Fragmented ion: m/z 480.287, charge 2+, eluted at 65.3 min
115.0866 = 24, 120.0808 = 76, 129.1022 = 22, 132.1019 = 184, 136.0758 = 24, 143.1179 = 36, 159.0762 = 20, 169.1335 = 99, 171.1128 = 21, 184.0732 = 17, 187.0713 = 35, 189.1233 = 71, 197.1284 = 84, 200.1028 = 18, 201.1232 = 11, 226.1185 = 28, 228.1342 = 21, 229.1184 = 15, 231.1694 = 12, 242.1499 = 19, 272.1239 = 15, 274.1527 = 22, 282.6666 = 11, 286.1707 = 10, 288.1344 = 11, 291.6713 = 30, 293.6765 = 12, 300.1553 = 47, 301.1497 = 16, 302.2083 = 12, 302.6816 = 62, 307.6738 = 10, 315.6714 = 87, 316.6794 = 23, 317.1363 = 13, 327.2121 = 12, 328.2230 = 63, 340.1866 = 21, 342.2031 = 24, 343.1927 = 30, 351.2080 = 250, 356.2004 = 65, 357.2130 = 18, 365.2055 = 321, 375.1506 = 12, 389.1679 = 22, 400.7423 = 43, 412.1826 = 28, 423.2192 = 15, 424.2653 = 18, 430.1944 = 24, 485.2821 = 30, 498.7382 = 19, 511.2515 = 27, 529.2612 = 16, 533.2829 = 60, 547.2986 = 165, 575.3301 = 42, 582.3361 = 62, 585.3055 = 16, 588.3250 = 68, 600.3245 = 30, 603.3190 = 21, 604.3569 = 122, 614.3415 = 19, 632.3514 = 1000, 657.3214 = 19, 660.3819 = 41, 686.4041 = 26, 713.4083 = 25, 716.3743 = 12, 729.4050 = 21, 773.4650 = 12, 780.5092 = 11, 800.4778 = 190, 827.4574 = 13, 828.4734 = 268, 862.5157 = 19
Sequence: VARGTFPVL (confidence 99%)
Modifications: none | Theoretical neutral mass: 958.5600 Da | Source protein: Cyclin-dependent kinase inhibitor 1C (CDKN1C, P49918) | Position in protein: 16-24 | Organism: Homo sapiens | Precursor neutral mass: 958.559 Da | Order not fixed by the main ion series: V1-A2, G4-T5
Interpreted peaks: 632.3514 b6, 365.2055 b7++, 828.4734 b8, 800.4778 a8, 132.1019 y1, 604.3569 a6, 169.1335 int. PV-CO, 197.1284 int. PV, 120.0808 F immonium, 356.2004 b7-H2O++, 328.2230 y3, 143.1179 a2, 485.2821 b5, 316.6794 b6++, 729.4050 b7, 171.1128 b2, 159.0762 int. GT, 614.3415 b6-H2O, 327.2121 b3, 231.1694 y2, 307.6738 b6-H2O++

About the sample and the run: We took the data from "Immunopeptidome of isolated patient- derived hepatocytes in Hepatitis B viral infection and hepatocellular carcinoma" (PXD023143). Material from Homo sapiens was analysed. Recorded for this sample: extract: HLA-I bound peptides (immunoprecipitation). No enzymatic digestion preceded the measurement of these peptides. For these measurements the instrument was Orbitrap Fusion Lumos and fragmentation was done by HCD.